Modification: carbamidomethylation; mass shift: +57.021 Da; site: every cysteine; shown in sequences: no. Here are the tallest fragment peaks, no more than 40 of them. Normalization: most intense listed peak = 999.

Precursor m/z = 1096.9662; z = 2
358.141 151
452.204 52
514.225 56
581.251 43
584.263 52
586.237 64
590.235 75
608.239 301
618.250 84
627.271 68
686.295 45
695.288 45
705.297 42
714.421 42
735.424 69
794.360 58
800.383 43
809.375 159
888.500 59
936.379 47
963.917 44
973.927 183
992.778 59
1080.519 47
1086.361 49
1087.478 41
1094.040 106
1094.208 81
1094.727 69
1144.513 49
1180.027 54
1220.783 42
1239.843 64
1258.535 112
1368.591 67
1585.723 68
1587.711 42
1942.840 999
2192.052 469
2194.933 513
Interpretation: SYPMEPMVN[+0.9840]GGGYPYESASR
Posterior probability: 40%
Next best: something unlisted (confidence 60%)
Assigned peaks:
* 1942.840 = y18
* 608.239 = b5
* 809.375 = y7
* 1258.535 = y12
* 590.235 = b5-H2O
* 1585.723 = y15
* 586.237 = internal-PMEPM
* 695.288 = y6-NH3
* 705.297 = b6

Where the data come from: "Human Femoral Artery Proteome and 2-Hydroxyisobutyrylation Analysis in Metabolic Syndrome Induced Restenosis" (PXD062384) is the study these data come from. The analysed material came from Homo sapiens. Enzyme used for proteolysis: trypsin. The measurements were made on timsTOF Pro. Peaks come from MaxQuant's processed lists, in which most multiply charged fragments are given as 1+.